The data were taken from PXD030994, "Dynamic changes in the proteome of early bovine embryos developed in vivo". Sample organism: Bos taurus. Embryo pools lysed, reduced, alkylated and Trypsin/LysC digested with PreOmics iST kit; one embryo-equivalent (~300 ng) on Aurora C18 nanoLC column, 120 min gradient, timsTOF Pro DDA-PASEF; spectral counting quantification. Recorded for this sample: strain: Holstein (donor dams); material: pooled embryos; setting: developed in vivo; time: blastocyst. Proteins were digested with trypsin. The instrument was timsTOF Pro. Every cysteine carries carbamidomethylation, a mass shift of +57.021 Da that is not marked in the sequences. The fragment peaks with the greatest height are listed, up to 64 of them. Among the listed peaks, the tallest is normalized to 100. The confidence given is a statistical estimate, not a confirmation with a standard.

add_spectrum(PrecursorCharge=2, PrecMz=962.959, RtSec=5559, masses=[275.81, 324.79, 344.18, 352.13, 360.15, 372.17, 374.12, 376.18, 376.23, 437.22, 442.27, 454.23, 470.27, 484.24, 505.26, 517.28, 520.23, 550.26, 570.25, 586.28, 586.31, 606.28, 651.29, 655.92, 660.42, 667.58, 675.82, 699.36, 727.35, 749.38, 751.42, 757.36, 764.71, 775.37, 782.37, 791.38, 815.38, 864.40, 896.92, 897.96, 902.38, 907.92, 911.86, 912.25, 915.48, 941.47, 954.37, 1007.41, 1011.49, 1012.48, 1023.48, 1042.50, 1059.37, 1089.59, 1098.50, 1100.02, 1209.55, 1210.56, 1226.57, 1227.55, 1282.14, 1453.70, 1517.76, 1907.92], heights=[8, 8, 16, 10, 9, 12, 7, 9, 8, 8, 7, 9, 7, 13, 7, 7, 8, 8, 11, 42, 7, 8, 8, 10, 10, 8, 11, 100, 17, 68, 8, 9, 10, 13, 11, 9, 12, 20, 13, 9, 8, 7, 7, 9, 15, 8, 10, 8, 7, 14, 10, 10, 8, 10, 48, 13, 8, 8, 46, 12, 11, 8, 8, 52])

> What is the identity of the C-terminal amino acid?
The residue is lysine (K).

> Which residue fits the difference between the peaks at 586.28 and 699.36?
The spacing of 113.08 matches leucine or isoleucine (L/I), whose residue mass is 113.08.

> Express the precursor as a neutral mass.
It is 1923.903 Da, since (m/z − 1.00728) × 2 gives that value.

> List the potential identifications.
[Acetyl]-STIQNLQSFDPFADATK
ID confidence: firm

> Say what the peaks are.
y5 (505.26), y7 (749.38), y8 (864.40), y9 (1011.49), y10 (1098.50), y11 (1226.57), y13 (1453.70), y13^2 (727.35), y14^2 (791.38), b3 (344.18), b5 (586.28), b6 (699.36), y11-17 (1209.55), y14-18^2 (782.37), b4-18 (454.23), y11-17 13C (1210.56)

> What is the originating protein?
Eukaryotic translation initiation factor 1B (EIF1B, Q32LJ9), residues 2 to 18.

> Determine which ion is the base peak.
Ion b6 is the peak at m/z 699.36: the first 6 residues (STIQNL), charge 1+.

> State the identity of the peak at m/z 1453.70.
The ion at m/z 1453.70 is y13, corresponding to the last 13 residues (NLQSFDPFADATK), charge 1+.